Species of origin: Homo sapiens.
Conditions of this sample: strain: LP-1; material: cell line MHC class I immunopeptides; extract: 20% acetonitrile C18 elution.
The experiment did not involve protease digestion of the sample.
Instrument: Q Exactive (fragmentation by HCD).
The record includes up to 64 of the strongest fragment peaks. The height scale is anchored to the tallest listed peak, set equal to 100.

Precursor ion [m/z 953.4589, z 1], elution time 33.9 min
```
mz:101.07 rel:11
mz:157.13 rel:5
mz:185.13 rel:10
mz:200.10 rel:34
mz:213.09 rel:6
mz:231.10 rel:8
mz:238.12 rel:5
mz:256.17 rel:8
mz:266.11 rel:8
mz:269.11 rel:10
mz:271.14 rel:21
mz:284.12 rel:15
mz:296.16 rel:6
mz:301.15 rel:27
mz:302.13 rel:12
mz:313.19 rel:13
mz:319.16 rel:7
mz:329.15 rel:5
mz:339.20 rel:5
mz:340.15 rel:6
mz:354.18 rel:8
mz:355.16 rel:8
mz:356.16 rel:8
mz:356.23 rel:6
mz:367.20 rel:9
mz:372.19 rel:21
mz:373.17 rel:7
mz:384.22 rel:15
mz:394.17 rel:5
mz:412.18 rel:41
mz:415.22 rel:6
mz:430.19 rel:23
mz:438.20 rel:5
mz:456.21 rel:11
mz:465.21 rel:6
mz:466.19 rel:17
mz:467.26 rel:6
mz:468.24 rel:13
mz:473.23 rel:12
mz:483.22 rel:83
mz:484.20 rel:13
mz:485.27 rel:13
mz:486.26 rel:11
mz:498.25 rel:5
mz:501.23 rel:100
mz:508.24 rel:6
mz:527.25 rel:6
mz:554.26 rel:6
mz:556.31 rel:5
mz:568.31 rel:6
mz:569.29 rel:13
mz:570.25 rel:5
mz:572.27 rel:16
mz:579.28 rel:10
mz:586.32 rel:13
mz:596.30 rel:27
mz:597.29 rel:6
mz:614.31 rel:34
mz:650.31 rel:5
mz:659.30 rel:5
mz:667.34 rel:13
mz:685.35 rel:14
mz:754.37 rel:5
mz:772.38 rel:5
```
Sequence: ETAQAIASY
Reliability: 0.99
Molecular formula: C41H64N10O16 | Precursor mass error: +1.5 ppm | Intensity explained: 68% | Cleavages seen: 7 of 8 | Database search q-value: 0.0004 | Order taken from the database: E1-T2
Interpreted peaks:
```
mz:101.07 rel:11 label:immonium Q
mz:157.13 rel:5 label:int(AI-28)
mz:185.13 rel:10 label:int(AI)
mz:200.10 rel:34 label:int(AQ)
mz:213.09 rel:6 label:?
mz:231.10 rel:8 label:b2
mz:238.12 rel:5 label:?
mz:256.17 rel:8 label:int(AIA)
mz:266.11 rel:8 label:?
mz:269.11 rel:10 label:y2
mz:271.14 rel:21 label:int(AQA)
mz:284.12 rel:15 label:?
mz:296.16 rel:6 label:?
mz:301.15 rel:27 label:int(TAQ)
mz:302.13 rel:12 label:b3
mz:313.19 rel:13 label:int(QAI)
mz:319.16 rel:7 label:?
mz:329.15 rel:5 label:?
mz:339.20 rel:5 label:?
mz:340.15 rel:6 label:y3
mz:354.18 rel:8 label:?
mz:355.16 rel:8 label:?
mz:356.16 rel:8 label:?
mz:356.23 rel:6 label:?
mz:367.20 rel:9 label:?
mz:372.19 rel:21 label:int(TAQA)
mz:373.17 rel:7 label:?
mz:384.22 rel:15 label:int(AQAI)
mz:394.17 rel:5 label:?
mz:412.18 rel:41 label:b4-18
mz:415.22 rel:6 label:?
mz:430.19 rel:23 label:b4
mz:438.20 rel:5 label:?
mz:456.21 rel:11 label:?
mz:465.21 rel:6 label:?
mz:466.19 rel:17 label:?
mz:467.26 rel:6 label:?
mz:468.24 rel:13 label:?
mz:473.23 rel:12 label:a5
mz:483.22 rel:83 label:b5-18
mz:484.20 rel:13 label:b5-17
mz:485.27 rel:13 label:?
mz:486.26 rel:11 label:?
mz:498.25 rel:5 label:?
mz:501.23 rel:100 label:b5
mz:508.24 rel:6 label:?
mz:527.25 rel:6 label:?
mz:554.26 rel:6 label:?
mz:556.31 rel:5 label:?
mz:568.31 rel:6 label:?
mz:569.29 rel:13 label:?
mz:570.25 rel:5 label:?
mz:572.27 rel:16 label:?
mz:579.28 rel:10 label:?
mz:586.32 rel:13 label:a6
mz:596.30 rel:27 label:b6-18
mz:597.29 rel:6 label:b6-17
mz:614.31 rel:34 label:b6
mz:650.31 rel:5 label:?
mz:659.30 rel:5 label:?
mz:667.34 rel:13 label:b7-18
mz:685.35 rel:14 label:b7
mz:754.37 rel:5 label:b8-18
mz:772.38 rel:5 label:b8
```